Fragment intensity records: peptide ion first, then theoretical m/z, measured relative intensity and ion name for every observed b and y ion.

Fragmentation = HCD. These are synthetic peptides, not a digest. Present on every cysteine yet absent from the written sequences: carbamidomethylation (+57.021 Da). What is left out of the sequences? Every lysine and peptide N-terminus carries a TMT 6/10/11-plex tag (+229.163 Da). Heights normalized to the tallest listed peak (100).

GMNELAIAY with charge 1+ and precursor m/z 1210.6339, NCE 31
287.19 3 b1
418.23 6 b2
532.28 9 b3
661.32 47 b4
774.40 57 b5
845.44 100 b6
958.52 49 b7
1029.56 22 b8

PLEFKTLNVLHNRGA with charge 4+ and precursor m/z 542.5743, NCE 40
277.64 29 y5^2+
303.18 6 y3
327.22 2 b1
334.19 5 y6^2+
417.22 33 y4
440.31 17 b2
537.34 60 b5^2+
554.28 82 y5
569.35 32 b3
587.87 55 b6^2+
644.41 26 b7^2+
667.36 37 y6
701.43 100 b8^2+
716.42 4 b4
750.96 14 b9^2+
766.43 10 y7
880.47 16 y8

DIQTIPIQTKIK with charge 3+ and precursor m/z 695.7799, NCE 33
345.20 38 b1
376.28 33 y1
423.81 6 y3^2+
458.28 21 b2
474.34 13 y4^2+
489.36 19 y2
538.37 20 y5^2+
586.34 26 b3
594.91 2 y6^2+
643.43 100 y7^2+
687.39 58 b4
699.98 15 y8^2+
750.50 10 y9^2+
798.99 14 b10^2+
800.47 47 b5
814.53 12 y10^2+
846.62 8 y3
855.53 7 b11^2+
871.07 7 y11^2+
897.52 2 b6
947.67 12 y4
1010.61 5 b7
1075.72 9 y5
1188.81 4 y6
1285.86 25 y7
1398.94 2 y8

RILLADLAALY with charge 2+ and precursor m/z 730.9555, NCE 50
182.08 6 y1
295.17 2 y2
386.27 9 b1
398.78 7 b5^2+
456.30 100 b6^2+
499.36 2 b2
512.84 4 b7^2+
612.44 3 b3
725.52 3 b4
796.56 3 b5
911.59 22 b6
1024.67 2 b7

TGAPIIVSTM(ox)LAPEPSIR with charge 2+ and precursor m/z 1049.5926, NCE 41
175.12 37 y1
288.20 7 y2
331.22 30 b1
375.24 1 y3
388.24 76 b2
459.28 100 b3
472.29 95 y4
556.33 18 b4
601.33 2 y5
669.41 59 b5
698.38 20 y6
769.42 11 y7
782.50 38 b6
881.57 16 b7
882.50 10 y8
968.60 7 b8
1069.65 4 b9

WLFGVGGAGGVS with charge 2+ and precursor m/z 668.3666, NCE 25
205.12 17 y2
262.14 5 y3
319.16 9 y4
390.20 3 y5
416.25 5 b1
447.22 4 y6
504.24 14 y7
529.33 10 b2
603.31 3 y8
660.33 3 y9
676.40 18 b3
733.42 13 b4
807.40 2 y10
832.49 68 b5
889.51 21 b6
946.53 27 b7
1017.57 34 b8
1074.59 17 b9
1131.61 100 b10

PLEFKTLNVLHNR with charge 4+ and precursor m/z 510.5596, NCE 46
175.12 52 y1
213.61 28 y3^2+
270.16 5 y4^2+
289.16 36 y2
319.69 1 y5^2+
327.22 5 b1
426.22 100 y3
440.31 61 b2
537.34 99 b5^2+
539.30 59 y4
569.35 85 b3
587.87 64 b6^2+
638.37 17 y5
644.41 19 b7^2+
662.41 1 y9^2+
701.43 45 b8^2+
716.42 10 b4
735.94 1 y10^2+
750.96 2 b9^2+
752.42 23 y6
800.46 1 y11^2+
865.50 4 y7
966.55 2 y8

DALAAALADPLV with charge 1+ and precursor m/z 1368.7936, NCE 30
328.22 6 y3
345.20 7 b1
416.23 13 b2
443.25 2 y4
529.32 27 b3
600.36 37 b4
671.39 50 b5
742.43 73 b6
855.51 50 b7
926.55 29 b8
1041.58 100 b9
1138.63 2 b10
1251.71 4 b11

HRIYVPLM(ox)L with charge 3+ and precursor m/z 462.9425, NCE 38
132.10 8 y1
262.17 7 b2^2+
279.14 5 y2
318.71 4 b3^2+
367.23 2 b1
400.24 24 b4^2+
449.78 100 b5^2+
498.30 68 b6^2+
523.33 1 b2
554.85 44 b7^2+
799.48 4 b4
898.55 9 b5

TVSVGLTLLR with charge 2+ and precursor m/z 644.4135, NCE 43
175.12 99 y1
288.20 11 y2
331.22 47 b1
386.26 5 y7^2+
401.29 8 y3
430.29 29 b2
502.33 6 y4
517.32 57 b3
615.42 4 y5
616.39 26 b4
672.44 14 y6
673.41 100 b5
771.51 8 y7
786.49 40 b6
858.54 18 y8
887.54 25 b7
957.61 15 y9
1000.62 2 b8

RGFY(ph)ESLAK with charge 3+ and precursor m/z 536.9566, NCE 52
193.64 31 b1^2+
222.15 36 b2^2+
295.68 55 b3^2+
376.28 68 y1
386.27 21 b1
417.20 30 b4^2+
443.29 8 b2
447.31 100 y2
481.72 19 b5^2+
525.24 6 b6^2+
560.40 12 y3
590.36 10 b3
647.43 10 y4
776.47 2 y5
833.39 2 b4
962.43 3 b5

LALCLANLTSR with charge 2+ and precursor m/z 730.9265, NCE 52
175.12 68 y1
262.15 18 y2
343.25 100 b1
363.20 11 y3
414.29 96 b2
476.28 7 y4
527.38 61 b3
590.33 3 y5
661.36 4 y6
687.41 47 b4
774.45 3 y7
800.49 11 b5
871.53 5 b6
934.48 2 y8
985.57 2 b7

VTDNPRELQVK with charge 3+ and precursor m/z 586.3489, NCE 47
329.24 38 b1
376.28 74 y1
430.29 14 b2
456.76 7 b6^2+
475.34 40 y2
521.28 5 b7^2+
545.31 100 b3
549.85 7 y7^2+
603.40 23 y3
606.87 20 y8^2+
641.85 7 b9^2+
659.36 56 b4
714.90 3 y10^2+
716.49 17 y4
756.41 5 b5
845.53 14 y5
1428.80 3 y10

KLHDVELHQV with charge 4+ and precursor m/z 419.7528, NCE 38
118.09 5 y1
246.14 3 y2
279.86 11 b3^3+
294.22 33 b1^2+
318.20 36 b4^3+
350.76 70 b2^2+
351.23 2 b5^3+
383.20 8 y3
394.24 5 b6^3+
419.29 33 b3^2+
476.80 100 b4^2+
496.29 3 y4
526.34 19 b5^2+
587.43 5 b1
590.86 66 b6^2+
625.33 2 y5
647.40 9 b7^2+
700.51 3 b2